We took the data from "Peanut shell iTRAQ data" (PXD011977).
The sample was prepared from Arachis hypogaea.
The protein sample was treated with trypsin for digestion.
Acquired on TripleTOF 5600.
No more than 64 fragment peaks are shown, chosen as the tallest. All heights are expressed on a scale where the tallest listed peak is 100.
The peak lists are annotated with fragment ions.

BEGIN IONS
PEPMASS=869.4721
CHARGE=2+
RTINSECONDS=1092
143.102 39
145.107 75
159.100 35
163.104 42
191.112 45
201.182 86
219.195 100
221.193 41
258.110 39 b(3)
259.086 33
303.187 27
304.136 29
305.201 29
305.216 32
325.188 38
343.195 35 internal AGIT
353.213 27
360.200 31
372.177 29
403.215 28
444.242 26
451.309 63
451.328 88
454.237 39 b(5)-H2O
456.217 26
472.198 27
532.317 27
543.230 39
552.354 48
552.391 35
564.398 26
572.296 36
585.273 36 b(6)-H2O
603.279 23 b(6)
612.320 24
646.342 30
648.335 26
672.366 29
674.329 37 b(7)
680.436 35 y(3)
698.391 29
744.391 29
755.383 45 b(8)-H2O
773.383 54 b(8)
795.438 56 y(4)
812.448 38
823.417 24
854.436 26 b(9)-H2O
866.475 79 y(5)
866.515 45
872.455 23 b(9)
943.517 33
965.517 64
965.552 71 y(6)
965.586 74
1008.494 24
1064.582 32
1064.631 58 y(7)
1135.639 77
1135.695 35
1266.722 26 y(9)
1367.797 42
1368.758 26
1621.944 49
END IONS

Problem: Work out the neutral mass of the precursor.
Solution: That works out to 1736.930 Da: (m/z − 1.00728) × 2.

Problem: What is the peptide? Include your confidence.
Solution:
1. EAGITMAVVADQTK[iTRAQ8plex] | firm

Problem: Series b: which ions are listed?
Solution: b3, b6, b7, b8 and b9.

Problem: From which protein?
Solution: Triosephosphate isomerase (Ahy_A08g039181, A0A445BVJ1), residues 136 to 149 (other genes whose proteins hold it: 1).

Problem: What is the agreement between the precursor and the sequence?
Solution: The m/z calculates to 869.4715, so the error is +0.6 ppm.